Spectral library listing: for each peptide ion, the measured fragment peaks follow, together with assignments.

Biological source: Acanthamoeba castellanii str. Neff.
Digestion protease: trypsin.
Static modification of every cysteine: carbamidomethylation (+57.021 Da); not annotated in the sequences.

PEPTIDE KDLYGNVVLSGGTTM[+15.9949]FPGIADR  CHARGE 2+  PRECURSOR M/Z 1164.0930
129.103 2
136.076 1 imm Y
175.119 7 y1
178.053 3
210.026 11
244.129 2 b2
290.146 1 y2
357.214 2 b3
361.184 5 y3
423.035 1
492.281 1 a4
520.275 3 b4
531.288 2 y5
577.297 2 b5
628.343 16 y6
646.333 1
662.315 1
674.317 3 b6-NH3
691.342 3 b6
745.385 2
762.417 3 a7
773.391 5 b7-NH3
775.415 3 y7
776.406 2
790.413 10 b7
861.477 1
872.450 2 b8-NH3
889.480 11 b8
1002.560 10 b9
1023.484 2 y9
1089.595 3 b10
1117.540 2
1124.543 2 y10
1146.569 2
1155.068 2
1174.583 5 y12-CH4SO
1175.611 2
1181.546 2
1238.589 12 y12
1261.624 12 y13-CH4SO
1263.605 1
1325.617 22 y13
1374.705 11 y14-CH4SO
1420.681 1 y14-H2O
1438.699 18 y14
1440.717 3
1473.774 13 y15-CH4SO
1537.773 16 y15
1539.742 2
1572.809 3
1635.820 1
1636.854 3 y16
1637.819 2
1687.887 1
1699.803 2
1743.892 3
1750.843 1
1807.857 2
1808.884 3
2245.130 4
2263.172 59
2309.155 9
2327.180 100 precursor
2407.230 3
Conf.: very high

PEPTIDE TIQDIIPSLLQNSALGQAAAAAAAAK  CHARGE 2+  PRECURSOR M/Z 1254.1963
101.071 2 imm Q
187.144 2 a2
210.026 1
215.139 3 b2
218.150 2 y2
242.150 1 internal-IQ
244.093 7 internal-QD
289.185 3 y3
298.177 1 internal-IPS
310.213 2
329.182 1 internal-SALG
343.198 4 b3
357.177 9 internal-IQD
360.223 3 y4
411.261 1 internal-IIPS
423.185 1
425.239 4
431.262 3 y5
440.213 5 b4-H2O
443.249 2
458.225 22 b4
470.262 4 internal-IQDI
502.299 3 y6
525.304 2
526.288 2
535.285 2
536.273 3
538.325 4
539.321 2 internal-PSLLQ
543.314 8 a5
553.298 14 b5-H2O
571.308 23 b5
573.334 2 y7
644.372 2 y8
656.396 2 a6
666.388 4 b6-H2O
667.380 1
684.393 5 b6
715.411 4 y9
843.462 1 y10
900.492 11 y11
924.510 2
981.569 1 b9
1013.582 5 y12
1014.567 2
1084.620 5 y13
1171.640 5 y14
1285.682 6 y15
1286.670 3
1396.697 3
1413.733 5 y16
1414.716 3
1526.832 9 y17
1528.826 1
1640.919 1
1805.959 1
1806.946 5
1823.998 100 y20
1937.049 5
1937.078 3 y21
Conf.: very high